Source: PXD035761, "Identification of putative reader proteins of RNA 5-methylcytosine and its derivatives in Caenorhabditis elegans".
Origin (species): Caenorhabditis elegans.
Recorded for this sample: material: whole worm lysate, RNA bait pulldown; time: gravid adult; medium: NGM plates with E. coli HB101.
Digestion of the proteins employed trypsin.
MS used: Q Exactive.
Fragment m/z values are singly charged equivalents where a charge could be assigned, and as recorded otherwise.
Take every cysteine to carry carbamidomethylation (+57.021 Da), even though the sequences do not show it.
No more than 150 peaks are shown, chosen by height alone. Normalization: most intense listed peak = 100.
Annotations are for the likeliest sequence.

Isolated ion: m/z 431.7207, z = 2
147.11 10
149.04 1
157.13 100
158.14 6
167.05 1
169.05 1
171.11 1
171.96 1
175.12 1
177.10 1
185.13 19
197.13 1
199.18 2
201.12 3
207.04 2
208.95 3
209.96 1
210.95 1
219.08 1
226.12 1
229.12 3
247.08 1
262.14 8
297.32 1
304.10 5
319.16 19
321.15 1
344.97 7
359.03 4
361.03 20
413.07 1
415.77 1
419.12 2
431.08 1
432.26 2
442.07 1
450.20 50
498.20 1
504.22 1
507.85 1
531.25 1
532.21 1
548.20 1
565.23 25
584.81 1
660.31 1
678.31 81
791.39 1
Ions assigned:
  147.11 y1
  262.14 y2
  319.16 y3
  450.20 y4
  565.23 y5
  678.31 y6
  791.39 y7
  185.13 b2
  548.20 y5-NH3
  660.31 y6-H2O
  157.13 a2
  201.12 int. LD-CO
  219.08 int. DM-CO
  229.12 int. LD
  247.08 int. DM
  304.10 int. DMG
  419.12 int. DMGD
  158.14 a2 iso1
ID: AILDMGDK
Assignment confidence: 0.99
Modified residues: none
Calculated mass: 861.4266 Da
Precursor error: +0.3 ppm
Explained intensity: 85%
Bonds covered: 7 of 7
Precursor neutral mass: 861.427 Da
Order taken from the database: none